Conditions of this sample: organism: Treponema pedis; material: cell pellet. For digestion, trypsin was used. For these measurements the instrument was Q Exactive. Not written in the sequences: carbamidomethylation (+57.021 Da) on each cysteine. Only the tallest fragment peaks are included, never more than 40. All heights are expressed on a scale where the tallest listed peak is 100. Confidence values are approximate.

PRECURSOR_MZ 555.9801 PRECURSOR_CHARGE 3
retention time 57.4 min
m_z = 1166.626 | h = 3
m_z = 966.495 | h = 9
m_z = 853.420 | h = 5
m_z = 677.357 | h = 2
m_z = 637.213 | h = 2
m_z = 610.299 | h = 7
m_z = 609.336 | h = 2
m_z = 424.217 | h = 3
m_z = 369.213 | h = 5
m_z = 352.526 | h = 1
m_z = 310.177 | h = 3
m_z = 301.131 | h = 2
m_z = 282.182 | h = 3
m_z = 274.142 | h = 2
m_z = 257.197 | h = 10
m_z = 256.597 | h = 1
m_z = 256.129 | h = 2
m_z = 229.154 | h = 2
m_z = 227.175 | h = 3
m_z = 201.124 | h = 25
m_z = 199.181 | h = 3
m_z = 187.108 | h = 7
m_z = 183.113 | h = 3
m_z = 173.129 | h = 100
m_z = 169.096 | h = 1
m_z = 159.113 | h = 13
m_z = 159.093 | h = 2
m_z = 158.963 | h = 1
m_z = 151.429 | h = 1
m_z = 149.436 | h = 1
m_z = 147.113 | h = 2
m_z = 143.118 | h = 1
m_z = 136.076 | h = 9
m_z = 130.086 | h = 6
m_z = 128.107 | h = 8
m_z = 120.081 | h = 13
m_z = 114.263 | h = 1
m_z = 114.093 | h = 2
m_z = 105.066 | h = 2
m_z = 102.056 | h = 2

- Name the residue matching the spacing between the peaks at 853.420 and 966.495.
  The gap comes to 113.075. The residue that fits is leucine or isoleucine (L/I), residue mass 113.084.

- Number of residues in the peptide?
  Length: 14 residues.

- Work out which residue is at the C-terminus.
  The residue is lysine (K).

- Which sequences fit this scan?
  SILSVSLLDKWNYK (confident)

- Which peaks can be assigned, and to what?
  {"a2": 173.13, "b2": 201.12, "internal SV-CO": 159.11, "y7": 966.50, "imm. Y": 136.08, "internal SV": 187.11, "y4": 610.30, "y1-NH3": 130.09, "y6": 853.42, "internal IL-CO": 199.18, "y2": 310.18, "internal IL": 227.18, "y3": 424.22, "b2-H2O": 183.11, "y9": 1166.63, "internal WN": 301.13, "internal SVS-H2O": 256.13, "imm. W": 159.09, "internal SVS": 274.14, "y1": 147.11, "internal SV-H2O": 169.10}

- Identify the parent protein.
  Uncharacterized protein (TPE_0042, S5ZR86, Treponema pedis), residues 60 to 73.

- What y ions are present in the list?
  y1, y2, y3, y4, y6, y7 and y9.

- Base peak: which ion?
  The ion observed at m/z 173.129 is a2. It represents the first 2 residues (SI), charge 1+, minus CO.